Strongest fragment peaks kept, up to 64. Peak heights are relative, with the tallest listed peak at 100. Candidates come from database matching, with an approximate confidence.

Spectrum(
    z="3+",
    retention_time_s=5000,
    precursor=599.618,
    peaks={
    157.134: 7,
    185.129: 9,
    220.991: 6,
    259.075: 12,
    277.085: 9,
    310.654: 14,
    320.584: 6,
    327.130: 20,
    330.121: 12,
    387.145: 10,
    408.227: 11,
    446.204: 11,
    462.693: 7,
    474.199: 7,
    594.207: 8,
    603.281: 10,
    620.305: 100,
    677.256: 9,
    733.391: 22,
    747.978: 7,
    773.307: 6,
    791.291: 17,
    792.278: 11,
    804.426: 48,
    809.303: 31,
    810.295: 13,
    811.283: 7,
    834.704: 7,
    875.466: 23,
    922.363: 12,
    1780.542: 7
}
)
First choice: EM[+15.9949]TDTTNLAALPDNFK
Probability: 99%
Modified residues: oxidation on M2; Elemental formula: C76H121N19O29S; Monoisotopic mass: 1795.8298 Da; Cleavages seen: 8 of 15; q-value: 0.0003; Taxon: Ramazzottius varieornatus; Observed mass: 1795.832 Da; Order not shown by the fragments: E1-M2, T3-T5, T6-N7, P12-D13, N14-K16
Fragment ions: 157.134 is LA-CO internal, 185.129 is LA internal, 259.075 is b2-H2O, 277.085 is b2, 310.654 is y5²⁺, 327.130 is PDN internal, 408.227 is y3, 474.199 is PDNF internal, 594.207 is b5, 603.281 is y5-NH3, 620.305 is y5, 677.256 is b6-H2O, 733.391 is y6, 791.291 is b7-H2O, 792.278 is b7-NH3, 804.426 is y7, 809.303 is b7, 875.466 is y8

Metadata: Organisms in this study: Ramazzottius varieornatus and Hypsibius exemplaris. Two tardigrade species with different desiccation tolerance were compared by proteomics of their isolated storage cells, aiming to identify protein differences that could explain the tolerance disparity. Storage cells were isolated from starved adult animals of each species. The protease here was trypsin. How were the spectra acquired? On Orbitrap Exploris 480, using HCD.